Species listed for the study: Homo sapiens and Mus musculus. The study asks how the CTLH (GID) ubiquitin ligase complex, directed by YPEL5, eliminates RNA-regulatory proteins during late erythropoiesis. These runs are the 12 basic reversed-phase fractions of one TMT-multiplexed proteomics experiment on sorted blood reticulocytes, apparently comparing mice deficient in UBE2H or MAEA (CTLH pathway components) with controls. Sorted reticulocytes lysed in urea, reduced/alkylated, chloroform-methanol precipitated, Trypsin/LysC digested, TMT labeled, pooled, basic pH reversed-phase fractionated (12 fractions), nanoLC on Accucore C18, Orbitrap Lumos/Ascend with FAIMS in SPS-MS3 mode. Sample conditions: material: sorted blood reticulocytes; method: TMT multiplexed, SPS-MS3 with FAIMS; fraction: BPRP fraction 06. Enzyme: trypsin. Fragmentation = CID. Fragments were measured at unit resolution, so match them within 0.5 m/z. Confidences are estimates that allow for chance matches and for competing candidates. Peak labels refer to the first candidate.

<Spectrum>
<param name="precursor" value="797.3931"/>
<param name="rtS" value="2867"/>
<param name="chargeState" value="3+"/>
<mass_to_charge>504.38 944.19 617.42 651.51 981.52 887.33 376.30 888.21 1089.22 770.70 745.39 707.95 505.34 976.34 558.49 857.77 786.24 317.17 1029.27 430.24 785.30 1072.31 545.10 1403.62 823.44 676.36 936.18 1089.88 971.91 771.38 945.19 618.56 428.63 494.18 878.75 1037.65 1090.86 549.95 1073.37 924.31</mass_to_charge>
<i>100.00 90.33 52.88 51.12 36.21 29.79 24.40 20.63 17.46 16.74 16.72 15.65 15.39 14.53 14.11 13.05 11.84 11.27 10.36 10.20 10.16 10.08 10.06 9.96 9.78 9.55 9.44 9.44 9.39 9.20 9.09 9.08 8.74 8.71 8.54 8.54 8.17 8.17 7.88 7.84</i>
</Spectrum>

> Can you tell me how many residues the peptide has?
19 residues.

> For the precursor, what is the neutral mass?
Evaluating 3 × (m/z − 1.00728) gives 2389.157 Da.

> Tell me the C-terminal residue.
The residue is lysine (K).

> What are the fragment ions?
376.30,y1
504.38,y2
617.42,y3
745.39,y4
558.49,y7++
651.51,y9++
707.95,y10++
857.77,y13++
1037.65,y16++
317.17,b3
430.24,b4
676.36,b6
976.34,b9
1403.62,b13
823.44,b15++
887.33,b16++
944.19,b17++
505.34,y2 isotope
618.56,y3 isotope

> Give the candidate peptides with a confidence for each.
NMALDMGNEIDAQNQQIQK(tmt) [0.99]

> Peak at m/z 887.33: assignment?
Ion b16++ is the peak at m/z 887.33: the first 16 residues (NMALDMGNEIDAQNQQ), charge 2+.

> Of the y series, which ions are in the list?
y1, y2, y3, y4, y7, y9, y10, y13 and y16.